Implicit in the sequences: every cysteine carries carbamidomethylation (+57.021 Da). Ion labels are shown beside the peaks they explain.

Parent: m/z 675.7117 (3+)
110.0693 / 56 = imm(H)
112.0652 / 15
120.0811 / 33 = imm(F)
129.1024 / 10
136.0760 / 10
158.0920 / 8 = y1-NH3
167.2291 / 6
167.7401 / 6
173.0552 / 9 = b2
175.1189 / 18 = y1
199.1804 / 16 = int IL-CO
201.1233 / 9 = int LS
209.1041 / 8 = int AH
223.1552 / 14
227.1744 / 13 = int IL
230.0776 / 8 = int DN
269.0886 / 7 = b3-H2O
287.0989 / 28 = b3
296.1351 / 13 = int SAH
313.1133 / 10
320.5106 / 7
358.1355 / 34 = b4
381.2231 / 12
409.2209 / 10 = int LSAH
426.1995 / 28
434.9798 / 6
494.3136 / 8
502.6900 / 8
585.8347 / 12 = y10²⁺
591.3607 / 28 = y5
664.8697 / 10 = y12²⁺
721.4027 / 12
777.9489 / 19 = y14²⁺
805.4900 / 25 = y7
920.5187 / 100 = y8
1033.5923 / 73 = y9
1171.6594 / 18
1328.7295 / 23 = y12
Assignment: GDNAILLSAHIDTLGLFVR - 99%
Elemental formula: C91H149N25O27; Monoisotopic mass: 2024.1055 Da; Precursor error: +3.8 ppm; Explained intensity: 77%; Backbone bonds with an ion: 11 of 18; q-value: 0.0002

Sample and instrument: The sample: organism: Treponema pedis; material: cell pellet. Enzymatic digestion was performed using trypsin. Spectra from Q Exactive.